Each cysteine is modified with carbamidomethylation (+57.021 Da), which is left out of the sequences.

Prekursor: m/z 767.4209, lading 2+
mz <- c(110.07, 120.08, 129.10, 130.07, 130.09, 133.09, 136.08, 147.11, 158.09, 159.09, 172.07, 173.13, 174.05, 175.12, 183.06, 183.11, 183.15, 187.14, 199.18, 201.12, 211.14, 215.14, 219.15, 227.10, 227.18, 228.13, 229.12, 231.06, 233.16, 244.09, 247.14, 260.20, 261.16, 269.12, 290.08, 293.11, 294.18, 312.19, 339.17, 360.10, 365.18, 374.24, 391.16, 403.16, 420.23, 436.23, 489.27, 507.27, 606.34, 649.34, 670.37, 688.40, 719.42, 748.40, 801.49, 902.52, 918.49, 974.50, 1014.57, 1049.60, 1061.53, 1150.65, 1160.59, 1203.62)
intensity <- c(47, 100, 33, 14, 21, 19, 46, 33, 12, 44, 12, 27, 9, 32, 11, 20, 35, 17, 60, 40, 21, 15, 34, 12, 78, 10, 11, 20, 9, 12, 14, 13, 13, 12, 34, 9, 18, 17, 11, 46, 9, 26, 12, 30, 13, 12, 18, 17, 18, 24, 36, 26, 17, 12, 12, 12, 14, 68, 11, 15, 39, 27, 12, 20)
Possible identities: {"LLFVSPEVTQCIK": "very high"}
Molecular formula: C70H116N16O20S
Calculated monoisotopic mass: 1532.8273 Da
Precursor mass error: -0.0 ppm
Matched intensity: 35%
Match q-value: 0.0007
Observed mass: 1532.827 Da
Peptide ends: one end was not made by the enzyme
Fragment ions: {"120.08": "Imm-F", "227.18": "b(2)", "974.50": "y(8)", "199.18": "a(2)", "1061.53": "y(9)", "147.11": "y(1)", "129.10": "y(1)-H2O", "374.24": "b(3)", "649.34": "y(5)", "130.09": "y(1)-NH3", "420.23": "y(3)", "260.20": "y(2)", "1160.59": "y(10)", "748.40": "y(6)"}

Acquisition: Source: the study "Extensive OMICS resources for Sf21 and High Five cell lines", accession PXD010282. Species in the dataset: Spodoptera frugiperda and Trichoplusia ni. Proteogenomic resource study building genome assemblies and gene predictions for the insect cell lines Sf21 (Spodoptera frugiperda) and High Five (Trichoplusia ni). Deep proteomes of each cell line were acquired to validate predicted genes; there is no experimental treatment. Conditions of this sample: strain: Sf21; material: cells; extract: tryptic peptides, high pH reversed-phase prefractionated; method: MaxQuant Andromeda peak list, HCD FTMS. Peptides were produced with trypsin as the protease. Fragments with a clear isotope pattern were recalculated as singly charged ions.